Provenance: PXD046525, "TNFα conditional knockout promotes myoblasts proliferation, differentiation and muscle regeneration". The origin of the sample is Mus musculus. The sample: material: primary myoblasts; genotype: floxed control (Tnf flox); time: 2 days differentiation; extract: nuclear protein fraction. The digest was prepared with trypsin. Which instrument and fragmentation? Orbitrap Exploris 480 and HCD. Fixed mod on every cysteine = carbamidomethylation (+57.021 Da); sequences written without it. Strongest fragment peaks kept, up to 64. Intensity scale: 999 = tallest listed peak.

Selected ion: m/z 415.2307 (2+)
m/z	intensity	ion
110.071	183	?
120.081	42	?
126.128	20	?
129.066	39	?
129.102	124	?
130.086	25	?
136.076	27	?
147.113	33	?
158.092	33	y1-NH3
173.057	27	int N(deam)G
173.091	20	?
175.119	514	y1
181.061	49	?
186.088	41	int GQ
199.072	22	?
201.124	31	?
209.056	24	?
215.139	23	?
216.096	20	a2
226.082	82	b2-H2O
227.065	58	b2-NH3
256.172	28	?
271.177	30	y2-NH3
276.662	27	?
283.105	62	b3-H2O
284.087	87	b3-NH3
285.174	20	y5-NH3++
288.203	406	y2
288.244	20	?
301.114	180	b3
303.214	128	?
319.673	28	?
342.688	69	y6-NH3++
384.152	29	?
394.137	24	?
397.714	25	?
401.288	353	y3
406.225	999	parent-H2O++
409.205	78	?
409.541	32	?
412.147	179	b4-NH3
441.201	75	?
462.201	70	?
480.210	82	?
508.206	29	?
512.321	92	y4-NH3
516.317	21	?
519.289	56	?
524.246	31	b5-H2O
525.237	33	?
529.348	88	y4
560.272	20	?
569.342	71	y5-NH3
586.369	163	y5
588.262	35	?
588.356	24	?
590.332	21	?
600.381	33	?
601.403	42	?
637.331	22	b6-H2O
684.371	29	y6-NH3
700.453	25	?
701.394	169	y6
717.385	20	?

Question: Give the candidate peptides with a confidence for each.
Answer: {"QN(deam)GQLLR": 0.99}

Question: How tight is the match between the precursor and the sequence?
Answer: Error in ppm: +1.8 (calculated m/z 415.2300).

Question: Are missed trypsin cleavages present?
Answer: No site was missed.